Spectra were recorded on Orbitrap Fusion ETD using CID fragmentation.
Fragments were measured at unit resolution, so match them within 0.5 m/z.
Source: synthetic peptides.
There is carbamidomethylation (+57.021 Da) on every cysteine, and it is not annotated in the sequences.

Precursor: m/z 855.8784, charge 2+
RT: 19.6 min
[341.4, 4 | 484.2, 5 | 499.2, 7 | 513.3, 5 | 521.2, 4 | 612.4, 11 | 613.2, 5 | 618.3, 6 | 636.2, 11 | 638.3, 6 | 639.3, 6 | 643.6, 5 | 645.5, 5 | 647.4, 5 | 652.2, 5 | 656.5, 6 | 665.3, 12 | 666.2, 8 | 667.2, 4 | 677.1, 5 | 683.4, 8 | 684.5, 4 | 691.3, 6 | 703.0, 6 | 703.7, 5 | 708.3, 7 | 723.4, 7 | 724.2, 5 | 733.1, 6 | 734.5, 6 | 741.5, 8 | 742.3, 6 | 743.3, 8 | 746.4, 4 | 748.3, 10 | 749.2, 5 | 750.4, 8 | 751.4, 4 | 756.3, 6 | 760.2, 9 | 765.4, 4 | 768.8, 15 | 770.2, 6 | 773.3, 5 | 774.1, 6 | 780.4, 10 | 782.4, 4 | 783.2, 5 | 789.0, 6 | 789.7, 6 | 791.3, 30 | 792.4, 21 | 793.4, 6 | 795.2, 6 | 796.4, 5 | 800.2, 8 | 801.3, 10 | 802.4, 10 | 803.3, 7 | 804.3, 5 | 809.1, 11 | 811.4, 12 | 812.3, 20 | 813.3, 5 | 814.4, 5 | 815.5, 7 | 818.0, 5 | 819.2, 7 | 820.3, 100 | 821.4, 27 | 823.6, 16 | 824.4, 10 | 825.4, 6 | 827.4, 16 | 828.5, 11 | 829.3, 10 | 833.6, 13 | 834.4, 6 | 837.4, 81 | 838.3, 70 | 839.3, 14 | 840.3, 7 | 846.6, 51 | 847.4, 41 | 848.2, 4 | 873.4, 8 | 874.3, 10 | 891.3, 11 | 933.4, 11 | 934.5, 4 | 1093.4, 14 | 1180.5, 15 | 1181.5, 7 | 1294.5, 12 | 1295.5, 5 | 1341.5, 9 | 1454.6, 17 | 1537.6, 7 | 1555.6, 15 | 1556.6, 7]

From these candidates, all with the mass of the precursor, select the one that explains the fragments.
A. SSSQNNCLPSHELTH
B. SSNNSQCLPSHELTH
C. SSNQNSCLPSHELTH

Answer: C

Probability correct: 0.99
Identified fragments:
y7 820.3
p-H2O^2 846.6
y7 iso1 821.4
y14^2 812.3
b13 1454.6
y13^2 768.8
b14 1555.6
y10 1180.5
y9 1093.4
y11 1294.5
y8 933.4
b8 891.3
y5 636.2
b8-NH3 874.3
b12 1341.5
b7-H2O 760.2
b8-H2O 873.4
y4 499.2
y10 iso1 1181.5
b14-H2O 1537.6
b14 iso1 1556.6
y11 iso1 1295.5
b5-H2O 513.3
y8 iso1 934.5